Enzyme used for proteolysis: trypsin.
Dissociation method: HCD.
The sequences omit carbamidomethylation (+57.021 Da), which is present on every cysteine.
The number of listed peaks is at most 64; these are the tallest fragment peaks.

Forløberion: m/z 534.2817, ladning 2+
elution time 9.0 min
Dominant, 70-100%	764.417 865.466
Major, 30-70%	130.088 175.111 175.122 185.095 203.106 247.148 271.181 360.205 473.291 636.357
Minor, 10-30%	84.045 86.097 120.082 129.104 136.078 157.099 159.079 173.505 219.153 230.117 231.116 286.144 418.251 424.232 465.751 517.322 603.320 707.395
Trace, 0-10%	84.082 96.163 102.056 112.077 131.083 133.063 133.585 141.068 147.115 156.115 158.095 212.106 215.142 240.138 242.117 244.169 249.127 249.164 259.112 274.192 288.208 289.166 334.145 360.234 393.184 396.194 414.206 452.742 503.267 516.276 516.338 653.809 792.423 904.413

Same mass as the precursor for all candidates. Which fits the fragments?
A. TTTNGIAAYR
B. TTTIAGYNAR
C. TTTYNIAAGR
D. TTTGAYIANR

The answer is D.

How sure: confident
Explained peaks:
m/z 86.097: imm. L/I
m/z 131.083: TG-28 internal
m/z 136.078: imm. Y
m/z 141.068: TG-18 internal
m/z 158.095: y(1)-17
m/z 159.079: TG internal
m/z 175.111: a(2)
m/z 175.122: y(1)
m/z 185.095: b(2)-18
m/z 203.106: b(2)
m/z 212.106: TGA-18 internal
m/z 230.117: TGA internal
m/z 286.144: b(3)-18
m/z 289.166: y(2)
m/z 360.205: y(3)
m/z 393.184: TGAY internal
m/z 414.206: b(5)-18
m/z 424.232: y(8)-18^2+
m/z 473.291: y(4)
m/z 636.357: y(5)
m/z 707.395: y(6)
m/z 764.417: y(7)
m/z 865.466: y(8)